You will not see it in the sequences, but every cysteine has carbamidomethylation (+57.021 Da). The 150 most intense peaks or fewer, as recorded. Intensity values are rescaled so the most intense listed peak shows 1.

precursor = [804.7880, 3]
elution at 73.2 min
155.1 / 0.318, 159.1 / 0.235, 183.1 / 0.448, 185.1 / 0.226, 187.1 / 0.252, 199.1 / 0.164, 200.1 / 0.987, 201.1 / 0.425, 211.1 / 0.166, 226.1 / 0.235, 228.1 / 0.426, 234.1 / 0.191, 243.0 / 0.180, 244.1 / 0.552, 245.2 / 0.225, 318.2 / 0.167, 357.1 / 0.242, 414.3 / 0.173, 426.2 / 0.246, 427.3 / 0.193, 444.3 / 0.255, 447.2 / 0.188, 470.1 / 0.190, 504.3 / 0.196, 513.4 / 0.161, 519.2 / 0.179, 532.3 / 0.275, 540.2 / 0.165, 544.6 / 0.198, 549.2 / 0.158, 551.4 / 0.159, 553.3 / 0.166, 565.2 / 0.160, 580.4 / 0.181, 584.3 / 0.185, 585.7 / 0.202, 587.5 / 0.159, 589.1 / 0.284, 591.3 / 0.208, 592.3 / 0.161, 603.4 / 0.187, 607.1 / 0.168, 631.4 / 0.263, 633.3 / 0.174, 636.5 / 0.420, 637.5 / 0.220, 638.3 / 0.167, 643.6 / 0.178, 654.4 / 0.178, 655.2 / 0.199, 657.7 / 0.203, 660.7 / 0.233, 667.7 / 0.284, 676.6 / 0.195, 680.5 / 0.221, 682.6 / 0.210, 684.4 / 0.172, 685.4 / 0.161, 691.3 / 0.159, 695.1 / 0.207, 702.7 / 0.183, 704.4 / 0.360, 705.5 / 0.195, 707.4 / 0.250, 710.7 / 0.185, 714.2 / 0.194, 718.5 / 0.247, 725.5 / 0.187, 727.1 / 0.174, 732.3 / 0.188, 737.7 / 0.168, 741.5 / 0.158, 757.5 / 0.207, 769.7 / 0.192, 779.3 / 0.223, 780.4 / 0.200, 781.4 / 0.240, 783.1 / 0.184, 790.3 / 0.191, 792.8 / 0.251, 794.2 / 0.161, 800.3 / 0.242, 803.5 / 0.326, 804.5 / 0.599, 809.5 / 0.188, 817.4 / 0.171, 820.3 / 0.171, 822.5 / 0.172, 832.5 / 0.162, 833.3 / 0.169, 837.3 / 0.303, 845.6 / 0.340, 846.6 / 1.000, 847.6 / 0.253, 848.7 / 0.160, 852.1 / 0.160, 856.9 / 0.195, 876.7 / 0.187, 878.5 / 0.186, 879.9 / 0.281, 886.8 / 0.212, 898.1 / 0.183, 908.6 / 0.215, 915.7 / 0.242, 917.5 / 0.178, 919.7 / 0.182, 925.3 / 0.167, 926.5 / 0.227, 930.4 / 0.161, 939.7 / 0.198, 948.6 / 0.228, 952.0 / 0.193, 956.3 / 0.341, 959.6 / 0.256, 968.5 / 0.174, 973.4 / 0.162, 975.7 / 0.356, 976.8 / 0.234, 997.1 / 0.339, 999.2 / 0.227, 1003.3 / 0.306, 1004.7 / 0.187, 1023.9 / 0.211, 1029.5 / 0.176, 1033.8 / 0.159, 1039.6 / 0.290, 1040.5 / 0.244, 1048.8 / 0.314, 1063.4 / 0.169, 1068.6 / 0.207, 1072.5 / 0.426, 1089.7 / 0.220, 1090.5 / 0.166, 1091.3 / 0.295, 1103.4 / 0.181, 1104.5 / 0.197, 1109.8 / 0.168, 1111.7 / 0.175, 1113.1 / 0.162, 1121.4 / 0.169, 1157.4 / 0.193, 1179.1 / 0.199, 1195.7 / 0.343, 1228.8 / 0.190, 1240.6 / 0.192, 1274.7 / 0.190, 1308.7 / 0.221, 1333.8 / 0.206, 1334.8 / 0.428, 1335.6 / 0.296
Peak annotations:
mz,ion
185.1,y1
636.5,y6
846.6,y8
975.7,y9
1274.7,y12
704.4,y19³⁺
926.5,b7
1039.6,b8
1195.7,b10
1308.7,b11
832.5,b14²⁺
159.1,Imm-W
637.5,y6 13C
847.6,y8 13C
976.8,y9 13C
1040.5,b8 13C
Proposed peptides:
- WDR(+10)PLFTLVGLEEPLPLAGIR(+10) [0.99]
Modifications: a heavy SILAC label on R3 and a heavy SILAC label on R21 | Chemical formula: C101[13C]12H178N20[15N]8O29 | Monoisotopic mass: 2411.3480 Da | Intensity explained: 14% | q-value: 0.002 | Protein: Protein KTI12 homolog (KTI12, Q96EK9)

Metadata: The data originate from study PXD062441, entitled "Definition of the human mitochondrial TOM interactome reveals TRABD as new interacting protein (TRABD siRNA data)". Sample: Homo sapiens. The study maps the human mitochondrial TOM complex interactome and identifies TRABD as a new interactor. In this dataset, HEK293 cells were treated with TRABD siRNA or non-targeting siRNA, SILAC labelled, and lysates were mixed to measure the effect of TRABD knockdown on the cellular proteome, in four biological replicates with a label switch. Sample conditions: strain: HEK293 Flp-In T-REx; material: whole cell lysate; medium: SILAC DMEM high glucose with 10% dialyzed FBS; time: 72 h after siRNA transfection; silac mix: TRABD siRNA versus non-targeting siRNA. Digestion of the proteins employed trypsin. The measurements used Orbitrap Ascend as the mass spectrometer and HCD for fragmentation. Fragment m/z values are accurate only to about 0.5.